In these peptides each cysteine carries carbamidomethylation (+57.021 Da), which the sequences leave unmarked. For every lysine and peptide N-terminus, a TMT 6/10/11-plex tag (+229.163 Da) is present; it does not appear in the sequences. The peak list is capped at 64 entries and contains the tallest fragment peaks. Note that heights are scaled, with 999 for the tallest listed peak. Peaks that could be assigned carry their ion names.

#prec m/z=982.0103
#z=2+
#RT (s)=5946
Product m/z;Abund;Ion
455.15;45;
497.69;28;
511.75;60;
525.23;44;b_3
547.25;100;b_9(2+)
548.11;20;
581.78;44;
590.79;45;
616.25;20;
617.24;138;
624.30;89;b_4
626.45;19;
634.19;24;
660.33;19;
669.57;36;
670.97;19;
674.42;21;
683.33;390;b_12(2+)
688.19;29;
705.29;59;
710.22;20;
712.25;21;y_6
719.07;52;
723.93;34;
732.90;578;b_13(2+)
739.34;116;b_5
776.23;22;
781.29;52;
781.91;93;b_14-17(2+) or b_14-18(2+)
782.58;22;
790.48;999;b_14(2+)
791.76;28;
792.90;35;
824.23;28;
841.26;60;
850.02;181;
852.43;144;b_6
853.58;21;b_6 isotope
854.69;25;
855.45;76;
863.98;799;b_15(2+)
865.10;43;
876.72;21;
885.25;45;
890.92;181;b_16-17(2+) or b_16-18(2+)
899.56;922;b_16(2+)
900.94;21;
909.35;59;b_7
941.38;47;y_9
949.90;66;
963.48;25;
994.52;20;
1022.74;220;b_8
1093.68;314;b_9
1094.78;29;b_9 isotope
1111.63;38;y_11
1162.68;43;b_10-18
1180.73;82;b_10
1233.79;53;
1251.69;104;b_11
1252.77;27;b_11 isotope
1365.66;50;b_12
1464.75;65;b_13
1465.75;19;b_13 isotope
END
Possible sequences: {"GTHVDLGLASANVDFAF": "99%"}
Mods: only the fixed ones
Molecular formula: C86[13C]4H136N21[15N]O27
Theoretical neutral mass: 1962.0050 Da
Intensity explained: 78%
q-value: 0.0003
Protein: Alpha-1-antichymotrypsin (SERPINA3, P01011)
Position in protein: 42-58
Taxon: Homo sapiens
Neutral mass: 1962.006 Da
Peptide ends: one end was not made by the enzyme
Stretches of unproven order: G1-H3

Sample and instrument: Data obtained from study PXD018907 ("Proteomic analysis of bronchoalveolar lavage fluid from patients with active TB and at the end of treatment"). Organism: Homo sapiens. Sample details: material: bronchoalveolar lavage fluid supernatant; mixed groups: active TB pretreatment and end of treatment in one TMT set; extract: albumin and IgG depleted, C18 StageTip fractionated peptides; fraction: fraction 5. Proteolysis was carried out with trypsin. Acquired on Orbitrap Fusion Lumos with CID. Expect fragment mass errors of up to 0.5 m/z.